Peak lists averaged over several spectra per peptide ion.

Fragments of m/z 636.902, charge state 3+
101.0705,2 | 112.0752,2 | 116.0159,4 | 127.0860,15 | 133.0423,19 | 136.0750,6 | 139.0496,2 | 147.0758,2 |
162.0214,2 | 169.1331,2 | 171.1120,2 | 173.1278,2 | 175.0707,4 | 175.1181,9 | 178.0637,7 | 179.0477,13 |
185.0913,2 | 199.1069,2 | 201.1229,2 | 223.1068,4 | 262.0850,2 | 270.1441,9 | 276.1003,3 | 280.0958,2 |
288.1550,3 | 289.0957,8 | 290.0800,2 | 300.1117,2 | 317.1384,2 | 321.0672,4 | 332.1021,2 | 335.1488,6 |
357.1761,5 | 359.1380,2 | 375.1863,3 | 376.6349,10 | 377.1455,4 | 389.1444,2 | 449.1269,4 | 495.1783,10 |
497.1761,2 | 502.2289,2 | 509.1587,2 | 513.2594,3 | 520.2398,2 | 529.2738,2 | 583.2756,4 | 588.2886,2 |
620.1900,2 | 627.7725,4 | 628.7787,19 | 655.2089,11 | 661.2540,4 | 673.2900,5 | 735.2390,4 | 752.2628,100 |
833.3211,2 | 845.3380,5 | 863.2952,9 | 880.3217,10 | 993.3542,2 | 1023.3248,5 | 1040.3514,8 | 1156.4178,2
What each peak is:
* 175.1181 = y1 +R
* 335.1488 = y2 +C(cam)
* 495.1783 = y3 +C(cam)
* 655.2089 = y4 +C(cam)
* 752.2628 = y5 +P
* 376.6349 = y5 2+
* 880.3217 = y6 +Q
* 1040.3514 = y7 +C(cam)
* 175.0707 = b2 +SS
* 288.1550 = b3 +L
* 375.1863 = b4 +S
* 317.1384 = y2-H2O
* 735.2390 = y5-NH3
* 863.2952 = y6-NH3
* 1023.3248 = y7-NH3
* 270.1441 = b3-H2O
* 357.1761 = b4-H2O
* 520.2398 = b5-H2O
* 147.0758 = a2
* 173.1278 = internal-SL-CO
* 201.1229 = internal-SL
* 289.0957 = internal-C(cam)Q
* 321.0672 = internal-C(cam)C(cam)
* 332.1021 = internal-GGGC(cam)
* 449.1269 = internal-C(cam)C(cam)Q
* 101.0705 = immonium Q
* 133.0423 = immonium C(cam)
* 136.0750 = immonium Y
Best match: SSLSYGGGC(cam)C(cam)QPC(cam)C(cam)C(cam)R 99%
Modifications: carbamidomethylation on C9, carbamidomethylation on C10, carbamidomethylation on C13, carbamidomethylation on C14 and carbamidomethylation on C15; Monoisotopic mass: 1907.6841 Da; Cleavages seen: 10 of 15; Order not fixed by the main ion series: Y5-C9

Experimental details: The sample analysed here came from Homo sapiens. Fragmentation used: HCD.